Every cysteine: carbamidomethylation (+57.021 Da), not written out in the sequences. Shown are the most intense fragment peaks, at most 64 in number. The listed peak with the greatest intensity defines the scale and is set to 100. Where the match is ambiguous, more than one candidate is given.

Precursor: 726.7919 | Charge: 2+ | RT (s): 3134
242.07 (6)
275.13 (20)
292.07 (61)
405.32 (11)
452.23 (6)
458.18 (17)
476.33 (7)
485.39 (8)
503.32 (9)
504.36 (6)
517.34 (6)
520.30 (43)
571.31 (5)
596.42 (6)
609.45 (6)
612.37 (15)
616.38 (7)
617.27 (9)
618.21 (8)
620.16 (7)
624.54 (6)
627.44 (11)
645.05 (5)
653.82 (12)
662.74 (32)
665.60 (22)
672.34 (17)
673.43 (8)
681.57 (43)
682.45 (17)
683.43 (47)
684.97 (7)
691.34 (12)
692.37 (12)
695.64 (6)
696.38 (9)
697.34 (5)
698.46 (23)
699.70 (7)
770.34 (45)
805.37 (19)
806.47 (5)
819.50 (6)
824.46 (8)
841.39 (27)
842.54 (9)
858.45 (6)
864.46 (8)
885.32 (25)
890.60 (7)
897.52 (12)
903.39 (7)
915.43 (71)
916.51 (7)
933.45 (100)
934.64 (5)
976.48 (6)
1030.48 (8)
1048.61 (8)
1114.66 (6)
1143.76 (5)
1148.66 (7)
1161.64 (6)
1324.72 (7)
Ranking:
#1 YQIDPDACFSAK with a calcium ion in place of two protons (+37.947 Da); the site is not settled (prob. 90%)
Neutral mass: 1451.569 Da
Peak labels: 452.23 y4 | 612.37 y5 | 683.43 y6 | 933.45 y8 | 1161.64 y10 | 292.07 b2 | 405.32 b3 | 520.30 b4 | 617.27 b5 | 770.34 b6 | 841.39 b7 | 915.43 y8-H2O | 1030.48 y9-H2O | 275.13 b2-NH3 | 503.32 b4-NH3 | 824.46 b7-NH3 | 842.54 b7 isotope | 916.51 y8-H2O isotope | 934.64 y8 isotope

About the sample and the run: The sample is from Ovis aries. The sample: strain: Ile-de-France; material: granulosa cells from preovulatory follicles; fraction: gel band 3. Peptides were produced with trypsin as the protease. Tandem mass spectra were obtained on LTQ Orbitrap Velos. MS2 resolution: low (0.5 m/z tolerance).